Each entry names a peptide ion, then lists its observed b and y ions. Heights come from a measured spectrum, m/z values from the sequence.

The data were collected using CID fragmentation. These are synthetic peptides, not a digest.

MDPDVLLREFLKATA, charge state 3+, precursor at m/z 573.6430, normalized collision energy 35
	ion 191.103: 1 y2
	ion 247.075: 13 b2
	ion 252.163: 1 y5++
	ion 262.140: 1 y3
	ion 325.697: 1 y6++
	ion 344.127: 1 b3
	ion 390.219: 1 y7++
	ion 390.235: 1 y4
	ion 459.154: 1 b4
	ion 468.269: 2 y8++
	ion 470.750: 1 b8++
	ion 503.319: 3 y5
	ion 524.811: 2 y9++
	ion 535.271: 2 b9++
	ion 558.223: 4 b5
	ion 581.353: 2 y10++
	ion 608.805: 1 b10++
	ion 630.887: 6 y11++
	ion 650.387: 1 y6
	ion 671.307: 1 b6
	ion 688.401: 3 y12++
	ion 729.395: 1 b12++
	ion 736.927: 100 y13++
	ion 779.430: 2 y7
	ion 784.391: 1 b7
	ion 794.441: 17 y14++
	ion 815.437: 9 b14++
	ion 935.531: 1 y8
	ion 940.492: 1 b8
	ion 1048.615: 1 y9
	ion 1069.535: 1 b9
	ion 1216.603: 1 b10
	ion 1260.767: 1 y11
	ion 1329.687: 1 b11
	ion 1375.794: 1 y12

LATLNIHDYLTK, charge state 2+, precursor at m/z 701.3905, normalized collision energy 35
	ion 248.160: 6 y2
	ion 286.176: 7 b3
	ion 361.245: 4 y3
	ion 382.227: 2 b7++
	ion 399.260: 2 b4
	ion 445.243: 1 y7++
	ion 502.264: 12 y8++
	ion 513.303: 5 b5
	ion 521.272: 1 b9++
	ion 524.308: 25 y4
	ion 558.806: 19 y9++
	ion 577.814: 1 b10++
	ion 609.330: 100 y10++
	ion 626.387: 7 b6
	ion 628.338: 2 b11++
	ion 639.335: 23 y5
	ion 644.848: 23 y11++
	ion 763.446: 12 b7
	ion 776.394: 64 y6
	ion 878.473: 19 b8
	ion 889.478: 28 y7
	ion 1003.521: 53 y8
	ion 1041.536: 7 b9
	ion 1116.605: 11 y9
	ion 1154.620: 14 b10
	ion 1217.652: 10 y10
	ion 1255.668: 7 b11
	ion 1288.690: 1 y11

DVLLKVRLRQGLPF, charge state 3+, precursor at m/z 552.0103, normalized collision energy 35
	ion 166.086: 3 y1
	ion 215.103: 12 b2
	ion 263.139: 20 y2
	ion 285.186: 1 b5++
	ion 328.187: 7 b3
	ion 334.721: 1 b6++
	ion 359.206: 1 y6++
	ion 376.223: 1 y3
	ion 412.771: 3 b7++
	ion 433.245: 1 y4
	ion 441.271: 3 b4
	ion 493.798: 2 y8++
	ion 543.333: 25 y9++
	ion 547.364: 1 b9++
	ion 561.303: 1 y5
	ion 569.366: 1 b5
	ion 607.380: 45 y10++
	ion 611.393: 1 b10++
	ion 639.904: 3 b11++
	ion 663.922: 48 y11++
	ion 668.434: 1 b6
	ion 696.446: 57 b12++
	ion 720.464: 100 y12++
	ion 744.972: 8 b13++
	ion 769.998: 1 y13++
	ion 824.535: 2 b7
	ion 830.488: 1 y7
	ion 937.619: 6 b8
	ion 986.589: 1 y8

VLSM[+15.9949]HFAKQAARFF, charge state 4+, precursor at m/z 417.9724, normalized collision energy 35
	ion 166.086: 1 y1
	ion 213.160: 4 b2
	ion 235.132: 1 y3++
	ion 270.650: 1 y4++
	ion 292.647: 1 b5++
	ion 300.192: 1 b3
	ion 306.169: 1 y5++
	ion 313.155: 1 y2
	ion 353.520: 1 b9+++
	ion 362.535: 1 y9+++
	ion 366.181: 1 b6++
	ion 370.198: 1 y6++
	ion 400.878: 1 b11+++
	ion 408.221: 1 y10+++
	ion 434.245: 1 y7++
	ion 447.227: 1 b4
	ion 452.912: 1 b12+++
	ion 457.233: 1 y11+++
	ion 465.747: 1 b8++
	ion 469.256: 1 y3
	ion 469.764: 2 y8++
	ion 486.243: 100 y12+++
	ion 501.934: 1 b13+++
	ion 523.938: 40 y13+++
	ion 540.293: 1 y4
	ion 543.298: 1 y9++
	ion 565.295: 1 b10++
	ion 584.286: 1 b5
	ion 600.813: 1 b11++
	ion 611.330: 2 y5
	ion 611.828: 2 y10++
	ion 685.345: 1 y11++
	ion 728.861: 1 y12++
	ion 731.354: 1 b6
	ion 739.389: 1 y6
	ion 785.403: 1 y13++
	ion 802.392: 1 b7
	ion 867.484: 1 y7
	ion 938.521: 1 y8
	ion 1085.589: 1 y9

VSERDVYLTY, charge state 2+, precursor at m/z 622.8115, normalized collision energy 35
	ion 182.081: 7 y1
	ion 187.108: 1 b2
	ion 283.129: 49 y2
	ion 294.143: 1 b5++
	ion 343.677: 1 b6++
	ion 396.213: 12 y3
	ion 425.209: 2 b7++
	ion 465.240: 1 y7++
	ion 472.251: 3 b4
	ion 481.751: 10 b8++
	ion 532.275: 100 b9++
	ion 559.276: 13 y4
	ion 573.277: 2 y9++
	ion 587.278: 5 b5
	ion 658.345: 1 y5
	ion 686.347: 26 b6
	ion 773.372: 1 y6
	ion 849.410: 33 b7
	ion 929.473: 1 y7
	ion 962.494: 99 b8
	ion 1058.515: 2 y8
	ion 1063.542: 26 b9
	ion 1145.547: 1 y9

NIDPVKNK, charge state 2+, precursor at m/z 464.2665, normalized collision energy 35
	ion 147.113: 1 y1
	ion 228.134: 35 b2
	ion 261.156: 5 y2
	ion 293.190: 6 y5++
	ion 343.161: 23 b3
	ion 350.703: 8 y6++
	ion 389.251: 4 y3
	ion 391.214: 1 b7++
	ion 407.245: 12 y7++
	ion 440.214: 3 b4
	ion 488.319: 2 y4
	ion 539.282: 2 b5
	ion 585.372: 86 y5
	ion 667.377: 1 b6
	ion 700.399: 100 y6
	ion 781.420: 3 b7
	ion 813.483: 1 y7

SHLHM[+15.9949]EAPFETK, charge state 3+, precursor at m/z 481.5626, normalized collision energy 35
	ion 147.113: 1 y1
	ion 169.595: 1 b3++
	ion 225.098: 16 b2
	ion 238.124: 2 b4++
	ion 248.160: 34 y2
	ion 311.166: 25 y5++
	ion 311.642: 25 b5++
	ion 338.182: 5 b3
	ion 346.684: 2 y6++
	ion 376.163: 38 b6++
	ion 377.203: 2 y3
	ion 411.682: 97 b7++
	ion 460.208: 100 b8++
	ion 475.241: 26 b4
	ion 484.723: 1 y8++
	ion 524.271: 3 y4
	ion 533.742: 7 b9++
	ion 553.253: 8 y9++
	ion 598.264: 70 b10++
	ion 609.795: 58 y10++
	ion 621.324: 82 y5
	ion 622.277: 20 b5
	ion 648.788: 4 b11++
	ion 678.324: 1 y11++
	ion 692.361: 13 y6
	ion 751.319: 3 b6
	ion 821.404: 7 y7
	ion 822.356: 19 b7
	ion 968.439: 2 y8
	ion 1066.477: 1 b9
	ion 1195.520: 1 b10

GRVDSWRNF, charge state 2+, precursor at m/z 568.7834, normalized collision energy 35
	ion 166.086: 1 y1
	ion 214.130: 8 b2
	ion 258.132: 1 b5++
	ion 280.129: 3 y2
	ion 313.198: 3 b3
	ion 351.172: 1 b6++
	ion 355.174: 1 y5++
	ion 428.225: 91 b4
	ion 429.222: 57 b7++
	ion 436.230: 5 y3
	ion 462.222: 1 y7++
	ion 486.244: 68 b8++
	ion 515.257: 8 b5
	ion 540.273: 3 y8++
	ion 622.310: 7 y4
	ion 701.337: 10 b6
	ion 709.342: 100 y5
	ion 824.369: 17 y6
	ion 857.438: 1 b7
	ion 923.437: 18 y7
	ion 971.481: 1 b8